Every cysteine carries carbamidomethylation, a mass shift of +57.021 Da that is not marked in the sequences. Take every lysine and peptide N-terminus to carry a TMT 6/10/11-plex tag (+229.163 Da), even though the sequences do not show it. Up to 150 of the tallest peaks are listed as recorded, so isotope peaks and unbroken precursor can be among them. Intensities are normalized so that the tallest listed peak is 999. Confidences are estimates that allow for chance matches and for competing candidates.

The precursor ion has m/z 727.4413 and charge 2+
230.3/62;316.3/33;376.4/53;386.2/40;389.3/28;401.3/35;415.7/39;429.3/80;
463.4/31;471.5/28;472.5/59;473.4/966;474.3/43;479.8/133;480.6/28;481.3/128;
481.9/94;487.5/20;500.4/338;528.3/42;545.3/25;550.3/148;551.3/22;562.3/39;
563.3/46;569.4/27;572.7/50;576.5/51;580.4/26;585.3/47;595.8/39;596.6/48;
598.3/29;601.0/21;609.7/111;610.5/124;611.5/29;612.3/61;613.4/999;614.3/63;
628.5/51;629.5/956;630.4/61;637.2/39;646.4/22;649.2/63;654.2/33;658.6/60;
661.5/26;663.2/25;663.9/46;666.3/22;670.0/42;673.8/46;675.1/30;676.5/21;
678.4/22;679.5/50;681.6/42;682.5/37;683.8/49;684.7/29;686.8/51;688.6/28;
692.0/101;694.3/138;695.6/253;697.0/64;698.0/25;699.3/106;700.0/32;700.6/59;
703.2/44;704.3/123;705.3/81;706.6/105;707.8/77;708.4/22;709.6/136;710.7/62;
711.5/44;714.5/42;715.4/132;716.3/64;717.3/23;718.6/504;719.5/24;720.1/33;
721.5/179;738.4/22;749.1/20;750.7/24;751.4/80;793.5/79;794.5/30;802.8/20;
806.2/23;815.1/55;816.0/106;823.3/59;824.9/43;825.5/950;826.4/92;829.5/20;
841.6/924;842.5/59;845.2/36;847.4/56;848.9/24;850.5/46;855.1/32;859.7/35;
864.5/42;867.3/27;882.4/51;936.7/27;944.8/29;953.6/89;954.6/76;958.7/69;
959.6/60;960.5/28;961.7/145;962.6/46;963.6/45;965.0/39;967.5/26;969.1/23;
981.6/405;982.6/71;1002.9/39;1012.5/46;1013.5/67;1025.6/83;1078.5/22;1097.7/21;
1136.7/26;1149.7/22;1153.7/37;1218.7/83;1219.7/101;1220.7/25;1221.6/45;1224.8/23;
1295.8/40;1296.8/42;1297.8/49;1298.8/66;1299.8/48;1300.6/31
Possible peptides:
  AQALPN[Deamidated]GVPK, 98%
Bond coverage: 8 of 9; Protein match: (E3-independent) E2 ubiquitin-conjugating enzyme (UBE2O, Q9C0C9); Position in protein: 1155-1164; Taxon: Homo sapiens; Order not shown by the fragments: P5-N6
Assigned peaks:
y1: 376.4
y2: 473.4
y4: 629.5
y6: 841.6
y8: 1025.6
y9: 1153.7
b2: 429.3
b3: 500.4
b4: 613.4
b6: 825.5
b7: 882.4
b8: 981.6
y9-NH3: 1136.7
b7-H2O: 864.5
a2: 401.3
a8: 953.6
p-H2O 2+: 718.6
y2 iso1: 474.3
b4 iso1: 614.3
y4 iso1: 630.4
b6 iso1: 826.4
y6 iso1: 842.5
b8 iso1: 982.6

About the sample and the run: The biological source of the sample is Homo sapiens. For digestion, trypsin was used. Instrument = Orbitrap Fusion Lumos; fragmentation = CID. Fragments were measured at unit resolution, so match them within 0.5 m/z.